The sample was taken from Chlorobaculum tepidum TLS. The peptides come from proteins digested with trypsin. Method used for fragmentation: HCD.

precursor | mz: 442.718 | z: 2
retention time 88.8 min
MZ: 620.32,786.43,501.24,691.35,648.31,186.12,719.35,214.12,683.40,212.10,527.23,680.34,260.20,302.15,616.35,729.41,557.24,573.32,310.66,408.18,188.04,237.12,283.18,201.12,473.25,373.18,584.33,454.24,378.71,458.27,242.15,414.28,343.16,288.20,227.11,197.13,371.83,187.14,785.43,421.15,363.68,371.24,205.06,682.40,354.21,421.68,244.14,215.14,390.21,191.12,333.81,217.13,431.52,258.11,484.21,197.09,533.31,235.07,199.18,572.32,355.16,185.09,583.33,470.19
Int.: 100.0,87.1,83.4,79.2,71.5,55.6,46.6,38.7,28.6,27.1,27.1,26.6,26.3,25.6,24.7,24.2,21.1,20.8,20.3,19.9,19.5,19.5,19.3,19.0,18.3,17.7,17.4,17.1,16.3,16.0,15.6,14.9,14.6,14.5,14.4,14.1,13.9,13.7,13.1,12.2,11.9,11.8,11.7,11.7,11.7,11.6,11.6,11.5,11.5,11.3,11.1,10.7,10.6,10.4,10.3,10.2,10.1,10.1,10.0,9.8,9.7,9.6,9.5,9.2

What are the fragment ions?
y2 at 237.12, b2 at 244.14, b3 at 373.18, b4 at 501.24, b5 at 648.31, b6 at 719.35, b2-NH3 at 227.11, b4-NH3 at 484.21, a4 at 473.25, a5 at 620.32, a6 at 691.35

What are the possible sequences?
SREQFAF - near certain, 98%

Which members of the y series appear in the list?
y2.